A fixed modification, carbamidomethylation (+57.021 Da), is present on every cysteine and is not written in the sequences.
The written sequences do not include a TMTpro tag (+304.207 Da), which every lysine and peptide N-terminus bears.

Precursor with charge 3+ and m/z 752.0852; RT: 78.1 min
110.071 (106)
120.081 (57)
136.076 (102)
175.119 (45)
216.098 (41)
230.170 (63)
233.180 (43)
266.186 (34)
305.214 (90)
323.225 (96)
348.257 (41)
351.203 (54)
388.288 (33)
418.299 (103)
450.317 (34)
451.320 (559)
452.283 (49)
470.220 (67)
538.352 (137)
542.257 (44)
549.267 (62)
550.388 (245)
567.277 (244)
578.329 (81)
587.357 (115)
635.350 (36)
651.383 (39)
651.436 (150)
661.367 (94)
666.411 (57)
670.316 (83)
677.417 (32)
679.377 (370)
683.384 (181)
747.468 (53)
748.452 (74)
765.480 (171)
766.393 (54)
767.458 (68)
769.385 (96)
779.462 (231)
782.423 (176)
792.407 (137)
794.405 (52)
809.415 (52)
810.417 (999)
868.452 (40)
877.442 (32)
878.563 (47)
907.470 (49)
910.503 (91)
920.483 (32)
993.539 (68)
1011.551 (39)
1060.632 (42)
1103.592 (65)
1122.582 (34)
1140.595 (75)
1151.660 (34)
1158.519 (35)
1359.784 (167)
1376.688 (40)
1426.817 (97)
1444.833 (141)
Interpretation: LCTMPPVGTDLNTVK
Posterior probability: 99%
Chemical formula: C86[13C]14H170N20[15N]4O29S2
Precursor error: -0.9 ppm
Cleavages seen: 11 of 14
Source protein: Microtubule-actin cross-linking factor 1 (Macf1, D3ZHV2)
Protein positions: 4178-4192
Protein's organism: Rattus norvegicus
Measured neutral mass: 2253.234 Da
Order not shown by the fragments: P6-V7, G8-D10
Fragment assignments: 216.10: internal-NT | 305.21: intact tag | 351.20: internal-PPVG | 418.30: b1+ | 451.32: y1+ | 550.39: y2+ | 567.28: internal-PPVGTD | 578.33: b2+ | 651.38: a3+ | 651.44: y3+ | 661.37: b3-H2O+ | 679.38: b3+ | 747.47: y4-H2O+ | 748.45: y4-NH3+ | 765.48: y4+ | 782.42: a4+ | 792.41: b4-H2O+ | 810.42: b4+ | 878.56: y5+ | 907.47: b5+ | 1103.59: b7+ | 1151.66: y8+ | 1376.69: b10+ | 1426.82: y11-H2O+ | 1444.83: y11+

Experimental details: The biological material was derived from Rattus norvegicus. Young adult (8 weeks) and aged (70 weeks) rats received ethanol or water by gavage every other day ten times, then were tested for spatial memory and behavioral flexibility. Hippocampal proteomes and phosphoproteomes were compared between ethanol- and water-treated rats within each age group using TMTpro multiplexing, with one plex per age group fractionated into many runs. The sample: material: hippocampus; time: aged (70 weeks old at start); tmt mix: ethanol gavage and water gavage rats; fraction: 11. Digestion: trypsin. The mass spectrometer was Q Exactive HF.